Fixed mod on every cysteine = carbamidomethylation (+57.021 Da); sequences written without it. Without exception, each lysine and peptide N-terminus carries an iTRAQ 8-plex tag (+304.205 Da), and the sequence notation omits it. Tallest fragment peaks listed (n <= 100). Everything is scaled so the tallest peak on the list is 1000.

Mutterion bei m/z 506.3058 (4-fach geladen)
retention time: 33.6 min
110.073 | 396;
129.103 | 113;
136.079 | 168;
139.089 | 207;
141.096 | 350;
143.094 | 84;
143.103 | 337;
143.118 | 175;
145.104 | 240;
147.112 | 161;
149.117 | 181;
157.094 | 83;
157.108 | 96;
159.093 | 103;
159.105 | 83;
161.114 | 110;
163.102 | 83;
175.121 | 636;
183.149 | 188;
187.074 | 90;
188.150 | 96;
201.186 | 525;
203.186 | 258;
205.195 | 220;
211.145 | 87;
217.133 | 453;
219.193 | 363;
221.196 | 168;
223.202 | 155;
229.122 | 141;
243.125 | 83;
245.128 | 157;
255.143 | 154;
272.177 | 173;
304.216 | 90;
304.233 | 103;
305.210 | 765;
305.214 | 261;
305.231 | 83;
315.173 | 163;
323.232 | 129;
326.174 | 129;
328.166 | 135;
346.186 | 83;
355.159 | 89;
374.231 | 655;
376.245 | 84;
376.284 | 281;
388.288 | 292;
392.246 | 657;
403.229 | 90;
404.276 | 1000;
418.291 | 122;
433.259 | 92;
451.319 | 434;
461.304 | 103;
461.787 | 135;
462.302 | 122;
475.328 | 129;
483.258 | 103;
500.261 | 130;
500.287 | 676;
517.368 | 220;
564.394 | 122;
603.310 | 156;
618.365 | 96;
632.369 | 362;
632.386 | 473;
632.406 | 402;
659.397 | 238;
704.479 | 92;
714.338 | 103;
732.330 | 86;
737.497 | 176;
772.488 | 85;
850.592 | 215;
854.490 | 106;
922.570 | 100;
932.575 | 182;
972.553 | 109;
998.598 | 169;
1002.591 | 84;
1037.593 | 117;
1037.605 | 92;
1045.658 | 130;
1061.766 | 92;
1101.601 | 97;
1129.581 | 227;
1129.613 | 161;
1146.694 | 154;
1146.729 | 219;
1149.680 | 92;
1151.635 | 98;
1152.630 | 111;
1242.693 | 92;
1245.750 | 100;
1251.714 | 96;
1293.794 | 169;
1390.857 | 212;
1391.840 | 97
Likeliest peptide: VLDPFTIKPLDR (prob. 0.99)
Theoretical neutral mass: 2021.2135 Da | Matched intensity: 24% | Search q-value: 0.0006 | From protein: Transketolase (TKT, A0ABI7YVR3) | Residues: 594-605 | Residues the ladder does not order: L10-D11
Peak identities:
y1-H2O	157.108
y1	175.121
intact tag	305.214
LDP internal	326.174
a1	376.284
y3	403.229
b1	404.276
y4-NH3	483.258
y4	500.287
b2	517.368
b3	632.386
y5	932.575
y6	1045.658
y7	1146.729
y8	1293.794
y9	1390.857

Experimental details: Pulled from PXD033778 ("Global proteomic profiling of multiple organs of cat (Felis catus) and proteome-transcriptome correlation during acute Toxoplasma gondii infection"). The sample is from Felis catus. Recorded for this sample: time: 7 days post-infection. The sample was digested using trypsin. Data acquired on TripleTOF 5600.